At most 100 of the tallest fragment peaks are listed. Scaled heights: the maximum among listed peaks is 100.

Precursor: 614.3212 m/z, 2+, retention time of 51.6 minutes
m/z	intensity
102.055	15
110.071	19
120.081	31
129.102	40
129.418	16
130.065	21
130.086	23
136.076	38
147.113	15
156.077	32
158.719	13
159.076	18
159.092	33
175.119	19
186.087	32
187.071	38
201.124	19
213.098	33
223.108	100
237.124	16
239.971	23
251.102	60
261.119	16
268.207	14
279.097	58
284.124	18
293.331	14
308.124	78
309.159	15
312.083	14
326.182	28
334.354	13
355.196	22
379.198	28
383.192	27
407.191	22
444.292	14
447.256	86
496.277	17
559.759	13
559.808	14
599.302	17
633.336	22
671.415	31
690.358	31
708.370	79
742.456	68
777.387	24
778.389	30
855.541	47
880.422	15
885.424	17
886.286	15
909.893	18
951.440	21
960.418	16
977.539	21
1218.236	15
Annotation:
y1 +H 156.077
y2 +G 213.098
y3 +I 326.182
y7 708.370
y10 +GVI 977.539
b2 +SY 251.102
b3 +G 308.124
b4 +V 407.191
y7-H2O 690.358
a2 223.108
a4 379.198
int PDA 284.124
int PDAV 383.192
int PDAVI 496.277
H immonium 110.071
Y immonium 136.076
Likeliest peptide: SYGVIPDAVIGH
Confidence: 99%
Next best: -
Modifications: none
Calculated mass: 1226.6295 Da
Mass error: -1.4 ppm
Matched intensity: 38%
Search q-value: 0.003
Source protein: Phenolphthiocerol/phthiocerol polyketide synthase subunit D (ppsD, P9WQE3)
Protein positions: 642-653
Species: Mycobacterium tuberculosis
Measured neutral mass: 1226.628 Da
Order not fixed by the main ion series: S1-Y2, P6-V9

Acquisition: The study covers Homo sapiens and Mycobacterium tuberculosis H37Rv. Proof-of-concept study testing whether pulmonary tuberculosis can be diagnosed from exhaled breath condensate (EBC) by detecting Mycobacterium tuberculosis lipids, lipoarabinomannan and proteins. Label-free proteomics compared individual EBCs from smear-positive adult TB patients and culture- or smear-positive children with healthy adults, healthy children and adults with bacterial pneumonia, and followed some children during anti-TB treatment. Experimental condition: material: exhaled breath condensate; extract: total protein, trypsin digest. Protease for the digest: trypsin. Which instrument? Q Exactive HF-X.